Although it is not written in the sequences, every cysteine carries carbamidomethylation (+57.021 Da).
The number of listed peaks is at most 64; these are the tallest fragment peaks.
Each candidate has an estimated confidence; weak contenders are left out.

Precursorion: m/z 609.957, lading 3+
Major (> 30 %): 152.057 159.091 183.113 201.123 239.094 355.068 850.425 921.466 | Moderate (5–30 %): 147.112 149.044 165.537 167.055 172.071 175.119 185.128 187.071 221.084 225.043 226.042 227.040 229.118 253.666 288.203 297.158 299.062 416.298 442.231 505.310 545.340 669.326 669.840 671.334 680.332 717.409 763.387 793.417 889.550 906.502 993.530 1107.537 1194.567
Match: LDSGNFSWASEQ(+0.98)TTRK
Estimated confidence: fairly high
Other contenders: none close
Matched intensity: 33%
Backbone bonds with an ion: 9 of 15
Organism: Caenorhabditis elegans
Observed mass: 1826.849 Da
Peak labels: 147.112 y1, 159.091 immonium W, 201.123 a2, 229.118 b2, 505.310 y4, 671.334 y11^2, 763.387 y6, 850.425 y7, 921.466 y8, 1107.537 y9, 1194.567 y10

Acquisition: Source organism: Caenorhabditis elegans. Recorded for this sample: material: whole worm lysate, RNA bait pulldown; time: gravid adult; medium: NGM plates with E. coli HB101. The proteins had been digested by trypsin. What were the spectra measured on? Q Exactive. The software merged each recognised isotope cluster into one peak at charge 1.